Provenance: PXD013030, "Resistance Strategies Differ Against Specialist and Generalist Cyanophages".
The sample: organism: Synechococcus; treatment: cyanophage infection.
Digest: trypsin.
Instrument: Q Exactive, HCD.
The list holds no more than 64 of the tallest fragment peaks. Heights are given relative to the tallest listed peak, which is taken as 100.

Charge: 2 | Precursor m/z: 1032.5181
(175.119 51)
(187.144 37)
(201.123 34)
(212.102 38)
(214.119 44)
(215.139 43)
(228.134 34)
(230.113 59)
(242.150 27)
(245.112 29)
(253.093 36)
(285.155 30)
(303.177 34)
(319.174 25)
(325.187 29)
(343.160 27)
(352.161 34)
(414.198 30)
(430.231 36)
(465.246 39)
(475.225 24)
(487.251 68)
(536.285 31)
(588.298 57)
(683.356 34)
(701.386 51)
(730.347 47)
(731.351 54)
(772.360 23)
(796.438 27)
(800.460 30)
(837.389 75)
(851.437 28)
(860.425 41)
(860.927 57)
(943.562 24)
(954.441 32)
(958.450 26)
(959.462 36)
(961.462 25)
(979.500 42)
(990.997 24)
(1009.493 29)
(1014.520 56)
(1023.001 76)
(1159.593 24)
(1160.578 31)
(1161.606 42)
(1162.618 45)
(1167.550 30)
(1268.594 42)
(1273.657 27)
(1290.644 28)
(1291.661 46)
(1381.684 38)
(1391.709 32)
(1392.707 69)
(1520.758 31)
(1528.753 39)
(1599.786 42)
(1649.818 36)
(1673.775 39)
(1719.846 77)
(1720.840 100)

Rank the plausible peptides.
#1 HDVIAFLTNVNEHVGDAGR - high, 99%

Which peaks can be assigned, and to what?
mz,ion
175.119,y1
303.177,y3
475.225,y5
954.441,y9
1167.550,y11
1268.594,y12
1381.684,y13
1528.753,y14
1599.786,y15
253.093,b2
352.161,b3
465.246,b4
536.285,b5
683.356,b6
796.438,b7
343.160,internal VNE

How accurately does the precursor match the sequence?
+1.5 ppm, based on a calculated m/z of 1032.5165.

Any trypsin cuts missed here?
No missed sites.